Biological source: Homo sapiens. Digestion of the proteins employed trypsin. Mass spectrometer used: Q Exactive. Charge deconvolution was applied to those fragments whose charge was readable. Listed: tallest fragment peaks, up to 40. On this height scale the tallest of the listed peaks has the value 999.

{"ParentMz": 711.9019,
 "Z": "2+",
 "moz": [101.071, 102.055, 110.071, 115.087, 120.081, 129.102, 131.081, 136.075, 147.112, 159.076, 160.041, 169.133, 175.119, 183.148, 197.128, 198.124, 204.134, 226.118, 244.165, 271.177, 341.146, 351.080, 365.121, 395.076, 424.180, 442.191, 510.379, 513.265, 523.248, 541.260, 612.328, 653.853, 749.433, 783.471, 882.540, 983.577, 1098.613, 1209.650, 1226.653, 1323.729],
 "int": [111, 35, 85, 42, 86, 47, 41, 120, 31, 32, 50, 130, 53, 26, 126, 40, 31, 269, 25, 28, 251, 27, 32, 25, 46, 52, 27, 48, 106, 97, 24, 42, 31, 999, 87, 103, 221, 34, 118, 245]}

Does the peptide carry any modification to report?
Modifications to report: none.

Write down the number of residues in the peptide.
Its length is 13 residues.

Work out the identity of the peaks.
  101.071 imm(Q)
  102.055 imm(E)
  169.133 a2
  175.119 y1
  197.128 b2
  198.124 internal PQ-CO
  226.118 internal PQ
  271.177 y2-NH3
  341.146 internal PQD
  442.191 internal PQDT
  513.265 a5
  523.248 b5-H2O
  541.260 b5
  653.853 y12-NH3 2+
  783.471 y7
  882.540 y8
  1098.613 y10
  1209.650 y11-NH3
  1323.729 y12

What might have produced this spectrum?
{"VPQDTVPGVELLR": "99%"}

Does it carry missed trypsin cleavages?
No.